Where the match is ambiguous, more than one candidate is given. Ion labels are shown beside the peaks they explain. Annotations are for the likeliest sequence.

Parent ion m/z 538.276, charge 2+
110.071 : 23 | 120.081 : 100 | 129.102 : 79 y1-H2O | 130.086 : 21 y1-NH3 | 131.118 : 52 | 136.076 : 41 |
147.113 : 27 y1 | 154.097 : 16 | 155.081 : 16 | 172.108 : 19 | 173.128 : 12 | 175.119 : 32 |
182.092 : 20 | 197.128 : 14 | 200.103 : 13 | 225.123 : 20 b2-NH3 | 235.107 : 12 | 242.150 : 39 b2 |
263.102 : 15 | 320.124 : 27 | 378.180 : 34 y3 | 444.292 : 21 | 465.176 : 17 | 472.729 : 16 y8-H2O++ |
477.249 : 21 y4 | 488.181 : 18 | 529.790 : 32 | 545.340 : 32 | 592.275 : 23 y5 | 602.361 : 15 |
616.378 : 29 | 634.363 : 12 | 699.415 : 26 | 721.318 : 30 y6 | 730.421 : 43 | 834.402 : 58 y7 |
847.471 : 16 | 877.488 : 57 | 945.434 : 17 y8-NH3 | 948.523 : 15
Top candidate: LQLEDVC[+57.0215]AK - confident
Modified residues: carbamidomethylation on C7
Elemental formula: C45H78N12O16S
Theoretical neutral mass: 1074.5379 Da
Explained intensity: 34%
Cleavages seen: 6 of 8
Precursor neutral mass: 1074.537 Da
Another precursor seems to contribute: QAFNATAVVR, charge 2, m/z 538.80; its peaks: y1 175.119, b2 200.103, y4 444.292, y5 545.340, y6 616.378, y7 730.421, y8 877.488, y9 948.523

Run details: Source species: Bos taurus. Rod outer segments in LiP buffer, calmodulin titration, 5 min proteinase K or water, boiled, deoxycholate, TCEP/iodoacetamide, trypsin/Lys-C, C18 cleanup; Easy-nLC 1200 C18 120 min gradient, Orbitrap Exploris 480, 41-window DIA; pooled DDA for library. Recorded for this sample: material: rod outer segment membranes. Digestion protease: trypsin. Setup: Orbitrap Exploris 480, HCD.